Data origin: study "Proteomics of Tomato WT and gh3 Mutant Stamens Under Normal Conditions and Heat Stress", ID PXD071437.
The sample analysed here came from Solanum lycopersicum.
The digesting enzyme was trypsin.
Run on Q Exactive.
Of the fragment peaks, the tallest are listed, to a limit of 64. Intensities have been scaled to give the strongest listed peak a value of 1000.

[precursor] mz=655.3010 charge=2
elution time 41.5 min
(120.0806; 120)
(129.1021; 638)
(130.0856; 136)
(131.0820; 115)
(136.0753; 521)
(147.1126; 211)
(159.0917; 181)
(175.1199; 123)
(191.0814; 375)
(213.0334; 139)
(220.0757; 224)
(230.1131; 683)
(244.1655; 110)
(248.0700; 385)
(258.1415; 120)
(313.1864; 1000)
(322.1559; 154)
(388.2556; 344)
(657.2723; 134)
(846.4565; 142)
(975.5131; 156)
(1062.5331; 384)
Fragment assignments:
m/z 147.1126: y1 +K
m/z 388.2556: y3 +LQ
m/z 846.4565: y7
m/z 1062.5331: y9 +SE
m/z 248.0700: b2 +SC(+57.02)
m/z 129.1021: y1-H2O
m/z 130.0856: y1-NH3
m/z 258.1415: y2-NH3
m/z 220.0757: a2
Match: SC(+57.02)SEEDTLLQK
Probability correct: 99%
Mods: carbamidomethylation on C2; Formula: C52H88N14O23S; Theoretical neutral mass: 1308.5867 Da; Precursor error: +0.5 ppm; Intensity explained: 40%; Bond coverage: 4 of 10; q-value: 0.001; Organism: Solanum lycopersicum; Precursor neutral mass: 1308.587 Da